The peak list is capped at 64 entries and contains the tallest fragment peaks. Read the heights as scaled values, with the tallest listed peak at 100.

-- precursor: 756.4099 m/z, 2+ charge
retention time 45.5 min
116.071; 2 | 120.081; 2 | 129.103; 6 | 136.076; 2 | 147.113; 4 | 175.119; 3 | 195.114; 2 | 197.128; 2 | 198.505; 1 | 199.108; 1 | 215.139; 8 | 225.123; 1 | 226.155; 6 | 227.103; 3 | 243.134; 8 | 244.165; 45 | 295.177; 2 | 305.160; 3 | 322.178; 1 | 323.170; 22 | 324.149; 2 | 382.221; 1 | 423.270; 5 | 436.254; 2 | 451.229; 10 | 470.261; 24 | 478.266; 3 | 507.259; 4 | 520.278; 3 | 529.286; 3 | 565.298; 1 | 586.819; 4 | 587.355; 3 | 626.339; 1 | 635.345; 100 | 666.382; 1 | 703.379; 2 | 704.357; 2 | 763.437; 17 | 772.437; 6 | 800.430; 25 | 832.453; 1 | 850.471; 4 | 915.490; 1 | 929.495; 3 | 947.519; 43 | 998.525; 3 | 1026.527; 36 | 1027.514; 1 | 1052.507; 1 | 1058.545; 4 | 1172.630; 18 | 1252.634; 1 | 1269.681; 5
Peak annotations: y(12) 2+ 635.345 | y(2) 244.165 | y(9) 947.519 | y(4) 470.261 | int(PPQ) 323.170 | y(11) 1172.630 | y(7) 763.437 | a(2) 215.139 | b(2) 243.134 | y(2)-H2O 226.155 | y(1)-H2O 129.103 | y(12) 1269.681 | y(11) 2+ 586.819 | int(PPQPS) 507.259 | y(10)-NH3 1058.545 | y(1) 147.113 | y(8) 850.471 | y(10)-H2O 2+ 529.286 | int(PPVPE) 520.278 | int(PE) 227.103 | int(PSPPV) 478.266 | int(PV) 197.128 | int(PP) 195.114 | int(LPPQ) 436.254 | y(6) 666.382 | y(7) 2+ 382.221 | b(2)-H2O 225.123 | y(8)-H2O 832.453 | b(5) 565.298 | b(3)-H2O 322.178 | int(PE-CO) 199.108 | y(12)-H2O 2+ 626.339
Peptide: ELPPQPSPPVPEPK (prob. 99%)
Elemental formula: C70H110N16O21 | Calculated monoisotopic mass: 1510.8031 Da | Precursor error: +1.4 ppm | Protein match: Chitin biosynthesis protein CHS5 (SMACR_05204, A0A8S8ZQU9) | Location: 286-299 | Stretches of unproven order: E1-L2, P4-Q5, P9-V10, P11-E12

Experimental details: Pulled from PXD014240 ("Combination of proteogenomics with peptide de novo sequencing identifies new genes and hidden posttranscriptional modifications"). The origin of the sample is Sordaria macrospora. Sample conditions: strain: R19027 (wild type); genotype: wild type; genome: PRJNA391581; material: mycelium; time: 7 days; medium: BMM liquid medium; method: trypsin digestion, pH 8. Digested with trypsin.